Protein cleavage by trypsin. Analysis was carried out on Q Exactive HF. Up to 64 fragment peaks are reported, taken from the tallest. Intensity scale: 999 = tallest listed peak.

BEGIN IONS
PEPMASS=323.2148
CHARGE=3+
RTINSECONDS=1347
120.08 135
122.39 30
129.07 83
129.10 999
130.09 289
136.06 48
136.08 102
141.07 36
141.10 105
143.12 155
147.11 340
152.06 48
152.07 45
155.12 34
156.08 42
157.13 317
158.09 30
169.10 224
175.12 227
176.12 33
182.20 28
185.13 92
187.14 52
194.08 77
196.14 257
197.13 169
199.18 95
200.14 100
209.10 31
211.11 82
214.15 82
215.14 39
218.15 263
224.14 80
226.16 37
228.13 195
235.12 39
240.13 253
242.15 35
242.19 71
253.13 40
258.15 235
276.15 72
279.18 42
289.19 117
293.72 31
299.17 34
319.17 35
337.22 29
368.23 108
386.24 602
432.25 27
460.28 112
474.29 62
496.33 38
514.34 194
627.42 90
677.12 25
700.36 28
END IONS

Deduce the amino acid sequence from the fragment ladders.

In neutral form, the 3+ precursor at m/z 323.2148 has a mass of 966.623 Da.

Starting from water plus a proton (19.018), the y series reads from the C-terminus:
y1 147.11: +128.09 = K
y2 218.15: +71.04 = A
y3 289.19: +71.04 = A
y4 386.24: +97.05 = P
y5 514.34: +128.10 = K
y6 627.42: +113.08 = L/I
The last y ion falls 340.21 short of MH+, which corresponds to a gap (residues unknown)

Together the steps give <gap 340.21>LKPAAK, with each open stretch written as its mass. Mass does not tell L from I, so L stands for either.

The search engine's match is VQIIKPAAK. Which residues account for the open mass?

VQI weighs 340.211, for the gap of 340.21.
The whole peptide comes to 966.623 Da, against 966.623 measured.

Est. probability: 0.99
Assignments: y1-H2O at 129.10; y4 at 386.24; y1 at 147.11; y1-NH3 at 130.09; y2 at 218.15; int PAA at 240.13; b2 at 228.13; y5 at 514.34; y3 at 289.19; y4-H2O at 368.23; a2 at 200.14; y6 at 627.42; b2-NH3 at 211.11